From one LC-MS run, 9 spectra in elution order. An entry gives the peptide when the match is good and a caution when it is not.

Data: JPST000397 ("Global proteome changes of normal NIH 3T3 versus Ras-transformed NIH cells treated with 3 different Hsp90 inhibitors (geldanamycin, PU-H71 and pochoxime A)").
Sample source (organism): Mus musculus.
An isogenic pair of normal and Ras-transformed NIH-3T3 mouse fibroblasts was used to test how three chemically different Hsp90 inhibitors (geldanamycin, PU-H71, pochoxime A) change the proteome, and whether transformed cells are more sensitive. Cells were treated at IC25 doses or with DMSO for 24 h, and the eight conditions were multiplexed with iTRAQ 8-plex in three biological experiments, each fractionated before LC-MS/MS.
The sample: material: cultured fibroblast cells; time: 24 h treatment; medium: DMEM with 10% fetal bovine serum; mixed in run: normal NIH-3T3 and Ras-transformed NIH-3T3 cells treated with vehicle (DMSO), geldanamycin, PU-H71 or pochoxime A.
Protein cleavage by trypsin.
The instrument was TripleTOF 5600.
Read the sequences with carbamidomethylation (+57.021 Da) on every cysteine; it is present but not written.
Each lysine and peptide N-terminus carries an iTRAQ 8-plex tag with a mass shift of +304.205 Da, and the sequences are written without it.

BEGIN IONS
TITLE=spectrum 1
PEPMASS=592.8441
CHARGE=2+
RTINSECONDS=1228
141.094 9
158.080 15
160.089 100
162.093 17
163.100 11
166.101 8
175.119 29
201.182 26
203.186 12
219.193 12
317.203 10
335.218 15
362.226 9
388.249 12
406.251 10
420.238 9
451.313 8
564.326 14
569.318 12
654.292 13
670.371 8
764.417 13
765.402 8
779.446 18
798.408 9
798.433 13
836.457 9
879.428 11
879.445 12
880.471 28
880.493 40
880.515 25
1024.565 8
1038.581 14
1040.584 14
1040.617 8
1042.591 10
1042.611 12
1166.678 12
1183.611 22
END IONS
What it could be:
- TYTQLVR, probable, 90%
PTMs: only the fixed ones
Theoretical neutral mass: 1183.6868 Da
Precursor mass error: -11.1 ppm
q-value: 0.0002
Stretches of unproven order: L5-V6
Fragment annotation: 175.119 = y1; 779.446 = y6; 569.318 = b2; 670.371 = b3; 798.433 = b4

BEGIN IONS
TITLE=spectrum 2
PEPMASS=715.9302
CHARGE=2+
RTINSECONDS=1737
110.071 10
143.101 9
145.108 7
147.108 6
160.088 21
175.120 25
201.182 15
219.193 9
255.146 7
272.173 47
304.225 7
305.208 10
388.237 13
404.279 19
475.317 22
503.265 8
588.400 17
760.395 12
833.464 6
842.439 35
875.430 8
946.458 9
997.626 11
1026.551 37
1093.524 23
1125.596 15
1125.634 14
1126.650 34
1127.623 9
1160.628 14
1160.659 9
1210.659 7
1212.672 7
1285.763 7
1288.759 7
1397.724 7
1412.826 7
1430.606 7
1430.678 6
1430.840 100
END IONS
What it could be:
- EQAIILVNAR, uncertain, 60%
- AVSGRERVPR, outside chance, 15%
More than one sequence is compatible with the scan.
Fragment annotation (top candidate): 175.120 = y1; 997.626 = y9

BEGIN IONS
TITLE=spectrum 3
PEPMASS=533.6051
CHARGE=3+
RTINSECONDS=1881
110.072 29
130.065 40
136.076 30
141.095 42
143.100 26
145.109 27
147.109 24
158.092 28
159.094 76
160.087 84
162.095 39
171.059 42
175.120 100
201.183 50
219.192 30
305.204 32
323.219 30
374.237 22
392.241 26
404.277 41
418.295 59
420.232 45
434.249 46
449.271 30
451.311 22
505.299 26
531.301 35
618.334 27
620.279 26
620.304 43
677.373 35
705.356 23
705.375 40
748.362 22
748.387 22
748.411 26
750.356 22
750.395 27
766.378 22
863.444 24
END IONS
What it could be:
- SGWTSASSWAVR, probable, 90%
PTMs: only the fixed ones
Theoretical neutral mass: 1597.8156 Da
Precursor mass error: -13.8 ppm
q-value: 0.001
Stretches of unproven order: W3-T4, S5-A6, W9-V11
Fragment annotation: 175.120 = y1; 531.301 = y4; 618.334 = y5; 705.375 = y6; 863.444 = y8; 392.241 = b1; 449.271 = b2; 158.092 = y1-NH3; 159.094 = imm(W)

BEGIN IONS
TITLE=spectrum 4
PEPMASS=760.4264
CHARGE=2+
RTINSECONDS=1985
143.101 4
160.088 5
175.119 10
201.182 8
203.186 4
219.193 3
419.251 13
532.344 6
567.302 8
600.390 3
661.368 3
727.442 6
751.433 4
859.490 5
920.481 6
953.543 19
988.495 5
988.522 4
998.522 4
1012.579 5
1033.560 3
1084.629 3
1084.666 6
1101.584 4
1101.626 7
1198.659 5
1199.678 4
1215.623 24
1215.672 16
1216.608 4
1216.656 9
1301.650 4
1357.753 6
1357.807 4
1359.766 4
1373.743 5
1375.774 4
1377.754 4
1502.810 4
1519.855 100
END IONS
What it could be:
- NIEMQLQAIR, secure, 99%
PTMs: only the fixed ones
Theoretical neutral mass: 1518.8495 Da
Precursor mass error: -7.4 ppm
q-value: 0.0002
Stretches of unproven order: M4-Q5, Q7-I9
Fragment annotation: 175.119 = y1; 600.390 = y5; 859.490 = y7; 988.522 = y8; 1101.626 = y9; 419.251 = b1; 532.344 = b2; 920.481 = b5; 1033.560 = b6; 1215.623 = b8-NH3; 751.433 = precursor-H2O++; 1519.855 = precursor

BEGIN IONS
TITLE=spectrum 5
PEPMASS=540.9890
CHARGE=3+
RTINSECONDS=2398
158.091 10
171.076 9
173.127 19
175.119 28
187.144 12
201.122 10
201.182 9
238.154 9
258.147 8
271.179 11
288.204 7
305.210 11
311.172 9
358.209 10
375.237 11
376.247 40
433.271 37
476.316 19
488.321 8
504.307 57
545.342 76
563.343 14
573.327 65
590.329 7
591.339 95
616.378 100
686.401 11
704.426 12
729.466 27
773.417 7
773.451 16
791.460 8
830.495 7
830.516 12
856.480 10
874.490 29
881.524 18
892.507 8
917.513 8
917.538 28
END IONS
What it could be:
- AGASISTLAGLSLR, secure, 99%
PTMs: only the fixed ones
Theoretical neutral mass: 1619.9513 Da
Precursor mass error: -3.8 ppm
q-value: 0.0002
Stretches of unproven order: none
Fragment annotation: 175.119 = y1; 288.204 = y2; 375.237 = y3; 488.321 = y4; 545.342 = y5; 616.378 = y6; 729.466 = y7; 830.516 = y8; 917.538 = y9; 376.247 = b1; 433.271 = b2; 504.307 = b3; 591.339 = b4; 704.426 = b5; 791.460 = b6; 892.507 = b7; 158.091 = y1-NH3; 271.179 = y2-NH3; 358.209 = y3-NH3; 573.327 = b4-H2O; 773.451 = b6-H2O; 874.490 = b7-H2O; 476.316 = a3; 563.343 = a4; 173.127 = internal-SI-CO; 201.122 = internal-SI; 258.147 = internal-GLS

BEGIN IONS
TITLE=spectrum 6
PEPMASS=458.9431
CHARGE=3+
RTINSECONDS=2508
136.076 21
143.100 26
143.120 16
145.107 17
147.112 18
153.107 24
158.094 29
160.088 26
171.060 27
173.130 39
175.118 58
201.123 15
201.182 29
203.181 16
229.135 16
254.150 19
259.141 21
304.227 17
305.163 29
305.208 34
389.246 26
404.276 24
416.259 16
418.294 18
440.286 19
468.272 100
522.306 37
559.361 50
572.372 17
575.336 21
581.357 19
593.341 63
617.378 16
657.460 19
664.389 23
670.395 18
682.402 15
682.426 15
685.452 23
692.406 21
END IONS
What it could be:
- IAEELVAVAR, uncertain, 55%
Fragment annotation: 175.118 = y1; 416.259 = y4; 418.294 = b1; 158.094 = y1-NH3

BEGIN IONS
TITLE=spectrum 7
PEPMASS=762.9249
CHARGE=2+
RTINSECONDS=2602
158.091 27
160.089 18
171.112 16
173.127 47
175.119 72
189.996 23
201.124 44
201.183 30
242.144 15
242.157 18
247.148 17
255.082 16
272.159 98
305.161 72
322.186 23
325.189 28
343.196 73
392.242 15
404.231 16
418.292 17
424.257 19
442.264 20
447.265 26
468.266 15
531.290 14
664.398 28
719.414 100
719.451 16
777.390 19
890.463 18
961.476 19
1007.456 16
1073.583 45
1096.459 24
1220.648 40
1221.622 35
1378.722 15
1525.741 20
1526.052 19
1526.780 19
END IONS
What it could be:
- FGQIMIENLR, probable, 90%
PTMs: only the fixed ones
Theoretical neutral mass: 1523.8437 Da
Precursor mass error: -5.5 ppm
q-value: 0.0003
Stretches of unproven order: G2-I6, E7-L9
Fragment annotation: 175.119 = y1; 531.290 = y4; 1073.583 = y9; 158.091 = y1-NH3; 1220.648 = b8-NH3

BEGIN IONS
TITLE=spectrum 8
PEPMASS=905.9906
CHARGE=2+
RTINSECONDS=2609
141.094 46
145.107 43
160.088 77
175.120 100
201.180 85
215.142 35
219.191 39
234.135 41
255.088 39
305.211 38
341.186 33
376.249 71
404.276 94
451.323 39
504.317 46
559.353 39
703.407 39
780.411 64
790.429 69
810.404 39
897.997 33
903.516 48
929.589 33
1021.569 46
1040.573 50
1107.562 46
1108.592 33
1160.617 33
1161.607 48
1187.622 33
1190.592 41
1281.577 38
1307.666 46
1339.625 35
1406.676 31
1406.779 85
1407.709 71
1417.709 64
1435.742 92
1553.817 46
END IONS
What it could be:
- AQFEQLCASLLAR, secure, 99%
PTMs: only the fixed ones
Theoretical neutral mass: 1809.9714 Da
Precursor mass error: -2.6 ppm
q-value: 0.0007
Stretches of unproven order: C7-A8, S9-A12
Fragment annotation: 175.120 = y1; 559.353 = y5; 790.429 = y7; 903.516 = y8; 1160.617 = y10; 1307.666 = y11; 1435.742 = y12; 376.249 = b1; 504.317 = b2; 780.411 = b4; 1021.569 = b6; 1417.709 = y12-H2O

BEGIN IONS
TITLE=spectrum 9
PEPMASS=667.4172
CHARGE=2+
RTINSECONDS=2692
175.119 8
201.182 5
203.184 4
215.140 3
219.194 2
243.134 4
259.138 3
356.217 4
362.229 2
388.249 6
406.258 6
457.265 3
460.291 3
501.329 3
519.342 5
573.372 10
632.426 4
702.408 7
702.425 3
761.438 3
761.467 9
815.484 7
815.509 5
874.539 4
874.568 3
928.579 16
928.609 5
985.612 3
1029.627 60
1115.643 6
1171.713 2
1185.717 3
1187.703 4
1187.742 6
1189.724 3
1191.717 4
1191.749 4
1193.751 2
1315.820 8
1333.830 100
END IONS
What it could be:
- TLIEILATR, secure, 99%
PTMs: only the fixed ones
Theoretical neutral mass: 1332.8284 Da
Precursor mass error: -6.4 ppm
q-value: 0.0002
Stretches of unproven order: L6-T8
Fragment annotation: 175.119 = y1; 460.291 = y4; 573.372 = y5; 702.408 = y6; 815.509 = y7; 928.579 = y8; 406.258 = b1; 519.342 = b2; 632.426 = b3; 761.467 = b4; 259.138 = y2-NH3; 501.329 = b2-H2O; 1333.830 = precursor; 356.217 = internal-LIE